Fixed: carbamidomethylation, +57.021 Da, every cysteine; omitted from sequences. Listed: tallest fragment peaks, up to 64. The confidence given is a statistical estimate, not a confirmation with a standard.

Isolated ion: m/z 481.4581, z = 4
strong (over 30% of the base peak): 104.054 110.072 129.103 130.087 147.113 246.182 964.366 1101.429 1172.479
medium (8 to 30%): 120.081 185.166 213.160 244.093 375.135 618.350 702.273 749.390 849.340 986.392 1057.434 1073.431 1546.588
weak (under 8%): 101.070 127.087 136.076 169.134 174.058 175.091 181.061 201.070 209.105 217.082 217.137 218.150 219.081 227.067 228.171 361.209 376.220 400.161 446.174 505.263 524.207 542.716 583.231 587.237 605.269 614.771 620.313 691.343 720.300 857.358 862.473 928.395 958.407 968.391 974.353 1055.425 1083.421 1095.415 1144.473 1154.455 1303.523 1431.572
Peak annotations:
101.070: immonium Q
104.054: immonium M
110.072: immonium H
120.081: immonium F
129.103: y1-H2O
130.087: y1-NH3
147.113: y1
219.081: a2
228.171: y2-H2O
246.182: y2
361.209: y3
375.135: int(MQD)
400.161: int(FDH)
446.174: int(AMQD)
620.313: y5
691.343: y6
1095.415: b9
1303.523: b11
Proposed sequence: MDEDRADFDHAMQDVK (strong, 90%)
Modifications: none
Theoretical neutral mass: 1921.7935 Da
Precursor mass error: +5.1 ppm
Share of listed intensity explained: 45%
Bonds covered: 6 of 15
Source protein: Elongation factor G (HMPREF9195_01723, A0AA87TE98)
Measured neutral mass: 1921.803 Da
Order taken from the database: M1-D9, M12-Q13

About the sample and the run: Sample conditions: material: cell pellet. Proteolysis was carried out with trypsin. Acquisition instrument: Q Exactive.